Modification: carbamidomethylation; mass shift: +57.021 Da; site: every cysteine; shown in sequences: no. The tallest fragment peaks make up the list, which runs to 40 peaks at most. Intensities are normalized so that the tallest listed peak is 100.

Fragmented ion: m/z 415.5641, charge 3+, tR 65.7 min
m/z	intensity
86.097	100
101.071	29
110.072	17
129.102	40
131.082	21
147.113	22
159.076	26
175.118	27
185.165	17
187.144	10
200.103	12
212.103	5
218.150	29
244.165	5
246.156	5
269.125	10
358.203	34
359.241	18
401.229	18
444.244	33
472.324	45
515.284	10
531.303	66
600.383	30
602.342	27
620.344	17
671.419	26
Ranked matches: {"RLFGGAQAPEAK": "99%"}
PTMs: none | Elemental formula: C55H89N17O16 | Monoisotopic mass: 1243.6673 Da | Explained intensity: 53% | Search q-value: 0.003 | Protein: Tryptophan 2-monooxygenase (PP_4983, Q88D45) | Position in protein: 525-536 | Species: Pseudomonas putida | Neutral mass: 1243.670 Da
Peak labels:
86.097  L/I immonium
101.071  Q immonium
129.102  y1-H2O+
147.113  y1+
200.103  int. AQ
218.150  y2+
444.244  y4+
515.284  y5+
531.303  b5+
602.342  b6+

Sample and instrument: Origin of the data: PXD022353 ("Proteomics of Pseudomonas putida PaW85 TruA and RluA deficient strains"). Sample from Pseudomonas putida KT2440. Experimental condition: strain: PaW85 (KT2440 isogenic); material: whole cells; genotype: rluA deletion; medium: M9 glucose + casamino acids; time: mid-log phase. Proteins were proteolysed with trypsin. The instrument in this experiment was LTQ Orbitrap XL.